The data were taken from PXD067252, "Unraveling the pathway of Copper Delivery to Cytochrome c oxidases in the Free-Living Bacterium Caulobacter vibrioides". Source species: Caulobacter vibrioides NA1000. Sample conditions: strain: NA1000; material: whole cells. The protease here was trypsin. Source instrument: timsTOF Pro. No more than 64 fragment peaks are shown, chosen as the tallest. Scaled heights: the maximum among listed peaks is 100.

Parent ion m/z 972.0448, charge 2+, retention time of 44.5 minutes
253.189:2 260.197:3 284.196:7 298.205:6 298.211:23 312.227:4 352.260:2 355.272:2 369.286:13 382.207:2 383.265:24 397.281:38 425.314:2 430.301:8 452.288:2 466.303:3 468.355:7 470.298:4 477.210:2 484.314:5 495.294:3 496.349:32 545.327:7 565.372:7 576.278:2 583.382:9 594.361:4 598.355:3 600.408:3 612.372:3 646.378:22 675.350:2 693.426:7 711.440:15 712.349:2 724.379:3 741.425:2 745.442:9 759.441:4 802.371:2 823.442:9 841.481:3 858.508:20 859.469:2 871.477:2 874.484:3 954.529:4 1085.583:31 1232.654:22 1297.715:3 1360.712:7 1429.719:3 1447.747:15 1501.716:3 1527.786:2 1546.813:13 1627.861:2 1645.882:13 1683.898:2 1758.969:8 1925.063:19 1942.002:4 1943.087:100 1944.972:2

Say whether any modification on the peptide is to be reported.
No modifications to list.

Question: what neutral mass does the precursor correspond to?
Using (m/z − 1.00728) × 2, the mass is 1942.075 Da.

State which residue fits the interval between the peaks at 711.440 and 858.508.
The match is phenylalanine (F): gap 147.068, residue mass 147.068.

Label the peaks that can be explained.
y2	260.197
y4	430.301
y5	545.327
y6	646.378
y7	745.442
y8	874.484
y10	1085.583
y11	1232.654
y12	1360.712
y13	1447.747
y13^2	724.379
y14	1546.813
y15	1645.882
y15^2	823.442
y16	1758.969
b3	298.211
b4	397.281
b5	496.349
b6	583.382
b7	711.440
b8	858.508
b12	1297.715
b16	1683.898
y3-H2O	355.272
y15-H2O	1627.861
y16-NH3^2	871.477
b6-H2O	565.372
b7-H2O	693.426
b8-NH3	841.481
a4	369.286
a5	468.355
precursor	1943.087
int(AIV)	284.196
int(IVV)	312.227
int(AIVV)	383.265
int(SQFN)	477.210

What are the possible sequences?
IAIVVSQFNPEVTDGLLK (prob. 99%)

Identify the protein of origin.
6,7-dimethyl-8-ribityllumazine synthase 1 (ribH1, Q9A9S4), residues 9 to 26.

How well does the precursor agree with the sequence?
Error -1.3 ppm vs. calculated m/z 972.0460.

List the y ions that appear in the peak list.
y2, y4, y5, y6, y7, y8, y10, y11, y12, y13, y14, y15 and y16.

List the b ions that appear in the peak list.
b3, b4, b5, b6, b7, b8, b12 and b16.